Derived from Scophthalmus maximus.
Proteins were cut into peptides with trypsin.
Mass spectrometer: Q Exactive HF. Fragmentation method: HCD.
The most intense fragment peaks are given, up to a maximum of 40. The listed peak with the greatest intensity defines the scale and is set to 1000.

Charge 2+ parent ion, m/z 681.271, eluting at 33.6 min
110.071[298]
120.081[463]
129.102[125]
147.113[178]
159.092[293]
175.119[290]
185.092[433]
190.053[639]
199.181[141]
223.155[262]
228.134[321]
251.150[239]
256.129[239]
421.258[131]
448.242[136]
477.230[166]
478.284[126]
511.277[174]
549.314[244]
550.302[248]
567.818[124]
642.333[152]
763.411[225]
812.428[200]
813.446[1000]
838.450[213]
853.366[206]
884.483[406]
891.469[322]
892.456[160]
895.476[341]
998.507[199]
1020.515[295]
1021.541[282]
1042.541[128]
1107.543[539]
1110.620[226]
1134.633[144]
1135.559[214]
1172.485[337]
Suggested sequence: (+42.01)-M(+15.99)DGFDNFGASDK
How sure: 0.90
Mods: acetylation on the N-terminus and oxidation on M1
Matched intensity: 19%
Source protein: Mitochondrial import inner membrane translocase subunit (TIMM8B, A0A2U9B3N7)
Measured neutral mass: 1360.527 Da
Annotated peaks:
immonium F	120.08
y1-H2O	129.10
y1	147.11
b1	190.05
y5	477.23
y8	853.37
y11	1172.49
Probable second peptide in the scan: VQLHAPGLEELR/2 at m/z 681.39, with y1 175.12, b2 228.13, b5 549.31, y7 813.45, y8 884.48, y9 1021.54, y10 1134.63